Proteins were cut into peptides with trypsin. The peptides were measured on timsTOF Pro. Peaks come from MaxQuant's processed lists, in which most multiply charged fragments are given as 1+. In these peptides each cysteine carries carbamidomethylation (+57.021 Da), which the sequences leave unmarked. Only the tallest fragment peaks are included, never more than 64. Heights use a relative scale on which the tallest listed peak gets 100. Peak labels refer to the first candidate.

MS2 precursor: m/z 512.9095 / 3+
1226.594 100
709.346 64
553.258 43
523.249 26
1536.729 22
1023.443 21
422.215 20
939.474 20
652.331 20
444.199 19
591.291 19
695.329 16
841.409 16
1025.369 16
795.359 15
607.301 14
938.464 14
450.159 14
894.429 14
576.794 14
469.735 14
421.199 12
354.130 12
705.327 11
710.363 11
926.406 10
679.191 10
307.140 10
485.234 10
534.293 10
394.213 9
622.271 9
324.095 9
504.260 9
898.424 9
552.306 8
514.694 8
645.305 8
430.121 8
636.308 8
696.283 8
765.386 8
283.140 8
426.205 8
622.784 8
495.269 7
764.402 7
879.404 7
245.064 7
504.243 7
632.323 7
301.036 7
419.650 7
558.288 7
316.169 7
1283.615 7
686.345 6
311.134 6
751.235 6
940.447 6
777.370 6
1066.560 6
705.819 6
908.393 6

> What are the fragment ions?
307.140 [y2 +CK], 444.199 [y3 +H], 841.409 [y6 +HFI], 938.464 [y7 +P], 469.735 [y7(2+)], 1066.560 [y8 +K], 1226.594 [y9 +C], 695.329 [y10(2+) +Y], 311.134 [b2 +FY], 283.140 [a2], 495.269 [internal PHFI], 632.323 [internal PHFIH]

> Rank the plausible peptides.
FYCKPHFIHCK
Certainty: highly likely, 90%

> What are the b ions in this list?
b2.

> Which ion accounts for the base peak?
mz=1226.594; ion=y9; description=the last 9 residues (CKPHFIHCK), charge 1+

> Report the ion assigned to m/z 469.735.
The ion y7(2+) accounts for m/z 469.735: the last 7 residues (PHFIHCK), charge 2+.

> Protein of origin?
[F-actin]-monooxygenase MICAL2 (MICAL2, O94851), residues 1050 to 1060.